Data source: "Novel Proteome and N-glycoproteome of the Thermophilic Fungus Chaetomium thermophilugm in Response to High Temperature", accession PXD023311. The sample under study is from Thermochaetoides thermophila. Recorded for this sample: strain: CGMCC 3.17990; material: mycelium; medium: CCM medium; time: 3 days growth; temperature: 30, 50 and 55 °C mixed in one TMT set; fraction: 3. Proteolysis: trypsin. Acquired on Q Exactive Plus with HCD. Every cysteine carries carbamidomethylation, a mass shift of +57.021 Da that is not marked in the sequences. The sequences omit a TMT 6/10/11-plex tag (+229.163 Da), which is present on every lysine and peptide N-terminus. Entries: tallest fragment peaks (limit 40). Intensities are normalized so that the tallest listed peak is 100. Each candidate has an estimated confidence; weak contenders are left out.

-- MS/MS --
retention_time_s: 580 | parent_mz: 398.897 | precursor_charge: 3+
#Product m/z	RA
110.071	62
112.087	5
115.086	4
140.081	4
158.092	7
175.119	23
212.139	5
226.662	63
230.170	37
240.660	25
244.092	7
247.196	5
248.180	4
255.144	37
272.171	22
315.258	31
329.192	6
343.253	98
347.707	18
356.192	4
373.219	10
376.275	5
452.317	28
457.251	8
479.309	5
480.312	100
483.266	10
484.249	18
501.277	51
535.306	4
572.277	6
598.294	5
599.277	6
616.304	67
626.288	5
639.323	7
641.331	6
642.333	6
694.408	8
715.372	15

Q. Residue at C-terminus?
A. Residue: arginine (R).

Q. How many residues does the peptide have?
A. 8 residues.

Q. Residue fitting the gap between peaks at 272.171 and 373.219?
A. The distance between the peaks is 101.048, which fits the residue mass of threonine (T), 101.048.

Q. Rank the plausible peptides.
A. LHVDQTPR (0.99)

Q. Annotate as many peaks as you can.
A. [(175.119, "y1+"), (272.171, "y2+"), (373.219, "y3+"), (501.277, "y4+"), (616.304, "y5+"), (715.372, "y6+"), (343.253, "b1+"), (480.312, "b2+"), (240.660, "b2++"), (694.408, "b4+"), (347.707, "b4++"), (158.092, "y1-NH3+"), (255.144, "y2-NH3+"), (356.192, "y3-NH3+"), (483.266, "y4-H2O+"), (484.249, "y4-NH3+"), (598.294, "y5-H2O+"), (599.277, "y5-NH3+"), (315.258, "a1+"), (452.317, "a2+"), (244.092, "internal DQ"), (110.071, "immonium H"), (112.087, "immonium R-NH3"), (230.170, "tag ion")]

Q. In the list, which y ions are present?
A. y1, y2, y3, y4, y5 and y6.

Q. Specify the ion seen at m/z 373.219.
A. Peak at m/z 373.219, assigned y3+: the last 3 residues (TPR), charge 1+.

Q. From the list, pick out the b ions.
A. b1, b2 and b4.